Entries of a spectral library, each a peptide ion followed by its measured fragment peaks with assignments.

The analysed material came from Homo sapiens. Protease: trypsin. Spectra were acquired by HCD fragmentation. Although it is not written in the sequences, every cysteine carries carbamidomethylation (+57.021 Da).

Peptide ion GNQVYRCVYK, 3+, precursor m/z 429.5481
<pre>
(101.071; 357) (immonium Q);
(110.071; 175);
(114.854; 63);
(116.016; 62);
(120.081; 295);
(127.050; 733);
(129.102; 583) (y1-H2O);
(130.086; 447) (y1-NH3);
(133.043; 137) (immonium C(cam));
(136.076; 1000) (immonium Y);
(144.076; 115) (a2);
(147.113; 719) (y1);
(155.045; 525) (b2-NH3);
(167.080; 97);
(172.072; 532) (b2);
(183.112; 180);
(189.098; 93);
(195.076; 131);
(200.138; 169);
(213.087; 148);
(226.082; 260);
(235.146; 67);
(241.081; 110);
(263.104; 258);
(280.130; 372);
(283.103; 285) (b3-NH3);
(284.172; 165);
(292.167; 62) (y2-H2O);
(300.130; 100) (b3);
(310.176; 421) (y2);
(320.172; 91) (int(YR));
(332.884; 85);
(337.151; 704);
(350.895; 166);
(354.178; 134);
(363.191; 105) (y5++);
(365.147; 69);
(368.902; 221);
(444.724; 712) (y6++);
(449.718; 110);
(452.215; 66);
(494.256; 353) (y7++);
(494.765; 116);
(549.778; 327) (y8-NH3++);
(558.288; 214) (y8++);
(558.797; 107);
(569.276; 62) (y4);
(579.274; 206) (int(VYRC));
(586.466; 63);
(598.292; 130);
(672.393; 114);
(678.348; 89);
(690.310; 118);
(742.346; 195);
(761.393; 103);
(779.415; 63);
(789.384; 150);
(806.409; 113);
(841.418; 84);
(888.458; 184);
(969.488; 116);
(1049.525; 67);
(1238.300; 81);
(1287.393; 84)
</pre>
ID confidence: high, 99%

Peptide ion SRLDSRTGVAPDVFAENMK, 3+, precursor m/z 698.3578
<pre>
(102.056; 99) (immonium E);
(104.054; 219) (immonium M);
(120.081; 315) (immonium F);
(129.103; 325) (y1-H2O);
(130.087; 254) (y1-NH3);
(136.076; 60);
(147.113; 502) (y1);
(201.088; 58) (int(AE));
(213.088; 94) (int(PD));
(219.115; 37) (int(FA));
(226.083; 38) (int(EN-H2O));
(227.115; 156) (b2-NH3);
(244.093; 49) (int(EN));
(244.143; 54) (b2);
(260.143; 44) (y2-H2O);
(278.154; 326) (y2);
(315.130; 51) (int(AEN));
(358.198; 57) (b6++);
(375.171; 101) (y3-NH3);
(392.198; 241) (y3);
(472.253; 681) (b4);
(472.767; 43);
(486.204; 41);
(486.766; 57) (b9++);
(508.290; 41);
(521.240; 68) (y4);
(522.290; 124) (b10++);
(525.752; 77) (y9++);
(592.280; 70) (y5);
(604.856; 36);
(628.325; 1000) (b12++);
(649.005; 38);
(649.333; 60);
(649.657; 43);
(677.860; 524) (b13++);
(683.681; 43);
(686.678; 46);
(687.343; 41);
(688.353; 55);
(692.354; 135) (parent-H2O+++);
(692.683; 327) (parent-NH3+++);
(737.399; 112);
(739.348; 92) (y6);
(751.395; 516) (b14++);
(772.917; 112);
(773.429; 80);
(786.913; 430) (b15++);
(811.407; 378) (y15++);
(837.436; 134);
(838.422; 162) (y7);
(851.434; 678) (b16++);
(856.429; 83) (b8-NH3);
(859.946; 53);
(894.458; 95);
(899.945; 51) (b17-NH3++);
(908.456; 673) (b17++);
(925.469; 66) (y17++);
(955.498; 81) (b9-NH3);
(959.979; 190);
(973.979; 230) (b18++);
(982.984; 76);
(1026.535; 101) (b10-NH3);
(1050.498; 101) (y9);
(1344.663; 37)
</pre>
ID confidence: high, 99%

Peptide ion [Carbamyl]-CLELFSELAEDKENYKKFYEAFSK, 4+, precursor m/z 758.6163
<pre>
(120.081; 360) (immonium F);
(129.102; 381) (y1-H2O);
(133.043; 641) (immonium C(cam));
(136.075; 99) (immonium Y);
(147.113; 145) (y1);
(159.022; 195);
(176.049; 673) (a1);
(189.086; 77) (int(SE-CO));
(197.128; 92);
(199.071; 75) (int(SE-H2O));
(204.044; 1000) (b1);
(207.112; 103) (int(FS-CO));
(215.139; 435) (int(LE-CO));
(216.134; 76) (y2-H2O);
(217.082; 192) (int(SE));
(217.097; 97) (int(FS-H2O));
(226.118; 194);
(233.165; 252) (int(LF-CO));
(234.145; 292) (y2);
(235.107; 124) (int(FS));
(243.134; 723) (int(LE));
(244.165; 89);
(246.127; 298);
(255.079; 131);
(261.160; 134) (int(LF));
(272.106; 363);
(274.122; 123);
(317.128; 315) (b2);
(330.165; 158) (int(SEL));
(346.140; 240) (int(FSE-H2O));
(348.192; 74) (int(LFS));
(356.216; 136) (int(LEL));
(364.150; 209) (int(FSE));
(381.212; 166) (y3);
(401.148; 101);
(403.164; 119);
(429.142; 118);
(446.171; 132) (b3);
(452.249; 215) (y4);
(459.223; 74);
(477.235; 100) (int(ELFS));
(581.291; 94) (y5);
(704.019; 74) (y17+++);
(744.353; 191) (y6);
(776.047; 90) (y19+++);
(776.385; 144) (y19+++ M+1);
(825.070; 79) (y20+++);
(841.932; 154);
(891.424; 248) (y7);
(898.943; 221) (y14++);
(963.461; 183) (y15++);
(973.483; 76);
(998.985; 373) (y16++);
(1019.516; 242) (y8);
(1047.000; 92);
(1055.528; 154) (y17++);
(1056.025; 319) (y17++ M+1);
(1120.550; 175);
(1147.623; 85) (y9);
(1155.063; 90) (y19-NH3++);
(1163.566; 370) (y19++);
(1237.103; 112) (y20++);
(1237.598; 226) (y20++ M+1);
(1293.646; 78) (y21++)
</pre>
ID confidence: high, 99%